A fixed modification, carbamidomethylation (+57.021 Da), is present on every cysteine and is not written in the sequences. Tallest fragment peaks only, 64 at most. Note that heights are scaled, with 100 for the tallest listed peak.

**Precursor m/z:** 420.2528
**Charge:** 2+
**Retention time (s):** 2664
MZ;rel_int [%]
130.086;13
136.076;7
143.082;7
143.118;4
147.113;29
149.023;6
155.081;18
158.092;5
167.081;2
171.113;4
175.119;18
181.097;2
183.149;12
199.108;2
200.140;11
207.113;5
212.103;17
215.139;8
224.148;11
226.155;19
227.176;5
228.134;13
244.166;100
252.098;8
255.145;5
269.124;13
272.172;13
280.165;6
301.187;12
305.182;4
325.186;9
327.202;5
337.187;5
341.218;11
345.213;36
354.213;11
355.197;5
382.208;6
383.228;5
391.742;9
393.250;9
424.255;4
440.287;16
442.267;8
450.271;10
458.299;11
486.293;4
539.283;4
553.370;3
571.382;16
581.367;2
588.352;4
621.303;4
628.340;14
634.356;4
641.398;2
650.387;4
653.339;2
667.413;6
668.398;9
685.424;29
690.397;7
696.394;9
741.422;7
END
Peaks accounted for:
147.11	y1
244.17	y2
345.21	y3
458.30	y4
571.38	y5
685.42	y6
391.74	y7^2
155.08	b2
269.12	b3
382.21	b4
130.09	y1-17
226.16	y2-18
327.20	y3-18
440.29	y4-18
553.37	y5-18
667.41	y6-18
668.40	y6-17
383.23	y7-17^2
252.10	b3-17
354.21	a4
171.11	int(TP-28)
181.10	int(TP-18)
199.11	int(TP)
200.14	int(NL-28)
212.10	int(PN)
215.14	int(LT)
227.18	int(LL)
228.13	int(NL)
325.19	int(PNL)
341.22	int(NLL)
442.27	int(NLLT)
Peptide call: GPNLLTPK (0.99)
Formula: C38H66N10O11 | Precursor error: -0.2 ppm | Bonds covered: 7 of 7 | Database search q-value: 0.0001 | Protein: Subtilisin-like protease (KK1_009636, A0A151TTL4) | Protein positions: 495-502 | Residues the ladder does not order: none

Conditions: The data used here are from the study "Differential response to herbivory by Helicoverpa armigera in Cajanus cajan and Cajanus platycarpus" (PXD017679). The sample derives from Cajanus cajan. Experimental condition: material: leaf. The digesting enzyme was trypsin. Spectrometer: Q Exactive HF.